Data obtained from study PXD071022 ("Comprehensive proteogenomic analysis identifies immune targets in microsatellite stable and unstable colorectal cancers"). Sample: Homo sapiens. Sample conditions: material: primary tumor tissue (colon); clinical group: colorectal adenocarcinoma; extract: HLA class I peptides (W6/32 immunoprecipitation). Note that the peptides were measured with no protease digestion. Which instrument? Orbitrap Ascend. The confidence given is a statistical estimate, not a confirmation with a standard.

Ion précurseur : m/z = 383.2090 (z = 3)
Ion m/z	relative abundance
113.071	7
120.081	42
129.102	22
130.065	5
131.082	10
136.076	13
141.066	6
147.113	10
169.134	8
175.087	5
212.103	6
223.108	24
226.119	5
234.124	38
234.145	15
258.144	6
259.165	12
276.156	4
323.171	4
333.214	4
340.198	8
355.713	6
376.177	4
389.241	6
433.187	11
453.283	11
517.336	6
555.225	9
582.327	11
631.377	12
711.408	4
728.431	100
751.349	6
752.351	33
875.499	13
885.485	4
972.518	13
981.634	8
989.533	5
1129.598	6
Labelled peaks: 147.113: y1+ | 276.156: y2+ | 389.241: y3+ | 517.336: y4+ | 631.377: y5+ | 728.431: y6+ | 875.499: y7+ | 989.533: y8+ | 129.102: y1-H2O+ | 258.144: y2-H2O+ | 711.408: y6-NH3+ | 355.713: y6-H2O++ | 972.518: y8-NH3+ | 141.066: b2-H2O+ | 131.082: a2+ | 212.103: internal-PN | 340.198: internal-PNK | 453.283: internal-PNKI | 582.327: internal-PNKIE | 120.081: immonium F
Proposed peptide: GTNFPNKIEK, very strong, 99%
Modified residues: none | Elemental formula: C51H82N14O16 | Calculated monoisotopic mass: 1146.6033 Da | Mass error: +1.6 ppm | Explained intensity: 58% | Backbone bonds with an ion: 8 of 9 | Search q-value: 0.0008 | Species: Homo sapiens | Order not fixed by the main ion series: G1-T2